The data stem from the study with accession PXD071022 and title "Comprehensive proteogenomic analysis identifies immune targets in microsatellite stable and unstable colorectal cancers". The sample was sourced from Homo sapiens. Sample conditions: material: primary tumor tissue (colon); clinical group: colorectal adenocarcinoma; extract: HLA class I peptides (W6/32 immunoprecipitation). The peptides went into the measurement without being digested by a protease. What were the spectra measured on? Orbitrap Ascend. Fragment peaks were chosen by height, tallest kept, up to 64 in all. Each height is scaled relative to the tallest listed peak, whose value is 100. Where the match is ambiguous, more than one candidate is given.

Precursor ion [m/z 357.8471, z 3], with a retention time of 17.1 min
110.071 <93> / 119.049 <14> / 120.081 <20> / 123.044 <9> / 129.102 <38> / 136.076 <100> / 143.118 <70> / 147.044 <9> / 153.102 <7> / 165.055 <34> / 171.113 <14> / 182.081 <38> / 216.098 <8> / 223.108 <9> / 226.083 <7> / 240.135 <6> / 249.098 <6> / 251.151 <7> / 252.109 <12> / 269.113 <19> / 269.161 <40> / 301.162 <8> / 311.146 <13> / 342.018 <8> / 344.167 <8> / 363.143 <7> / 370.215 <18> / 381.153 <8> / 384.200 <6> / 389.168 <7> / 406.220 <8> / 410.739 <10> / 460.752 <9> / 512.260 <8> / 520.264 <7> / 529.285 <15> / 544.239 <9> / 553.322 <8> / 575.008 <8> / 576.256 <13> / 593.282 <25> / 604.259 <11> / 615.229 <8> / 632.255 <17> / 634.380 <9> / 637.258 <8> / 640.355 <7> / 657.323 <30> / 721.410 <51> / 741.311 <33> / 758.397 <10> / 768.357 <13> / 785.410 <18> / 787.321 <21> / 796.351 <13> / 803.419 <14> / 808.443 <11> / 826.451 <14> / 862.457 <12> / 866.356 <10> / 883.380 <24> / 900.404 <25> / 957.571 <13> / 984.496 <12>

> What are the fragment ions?
136.076 (imm Y), 182.081 (y1), 269.113 (y2), 301.162 (b3), 344.167 (b6-NH3²⁺), 384.200 (b4-CH4SO), 512.260 (b5-CH4SO), 576.256 (b5), 640.355 (b6-CH4SO), 785.410 (b7-H2O), 803.419 (b7), 826.451 (b8-CH4SO), 984.496 (y8)

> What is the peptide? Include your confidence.
SGRM[+15.9949]QKVSY, very high

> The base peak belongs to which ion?
The identity of the m/z 136.076 peak is imm Y: the immonium ion of tyrosine.